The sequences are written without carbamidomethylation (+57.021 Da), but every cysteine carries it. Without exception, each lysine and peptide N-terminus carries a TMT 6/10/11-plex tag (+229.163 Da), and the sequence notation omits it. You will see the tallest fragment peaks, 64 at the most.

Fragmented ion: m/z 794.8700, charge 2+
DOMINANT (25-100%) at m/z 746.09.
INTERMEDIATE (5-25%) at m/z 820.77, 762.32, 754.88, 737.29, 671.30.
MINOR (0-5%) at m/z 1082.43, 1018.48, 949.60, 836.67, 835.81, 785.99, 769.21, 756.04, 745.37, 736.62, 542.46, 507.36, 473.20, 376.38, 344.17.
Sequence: NES(ph)EPSEMK
P(correct): 99%
PTMs: phosphorylation on S3; Chemical formula: C57[13C]8H108N13[15N]2O26PS; Precursor mass error: -0.2 ppm; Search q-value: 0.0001; Protein: Rho GTPase-activating protein 32 (Arhgap32, Q811P8); Organism: Mus musculus; Observed mass: 1587.725 Da
Peaks accounted for: 344.17 b1+; 376.38 y1+; 473.20 b2+; 507.36 y2+; 542.46 b3-H3PO4+; 671.30 b4-H3PO4+; 746.09 precursor-H3PO4++; 785.99 precursor-H2O++; 949.60 y6+; 1018.48 y7-H3PO4+; 1082.43 b7+

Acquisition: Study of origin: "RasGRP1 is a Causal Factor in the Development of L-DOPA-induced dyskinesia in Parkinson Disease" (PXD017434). The sample was sourced from Mus musculus. The study asks how striatal RasGRP1 contributes to L-DOPA-induced dyskinesia in a 6-hydroxydopamine lesioned mouse model of Parkinson disease. Striatum from wild type and RasGRP1 knockout mice treated with L-DOPA was analysed by TMT-labelled phosphoproteomics, with both genotypes multiplexed in each plex. Conditions of this sample: material: striatum; treatment: L-DOPA; extract: phosphopeptide enrichment (Fe-NTA). Proteins were subjected to digestion with trypsin. Tandem mass spectra were obtained on Orbitrap Fusion by means of CID fragmentation. Fragment masses are of low resolution, good to about 0.5 m/z.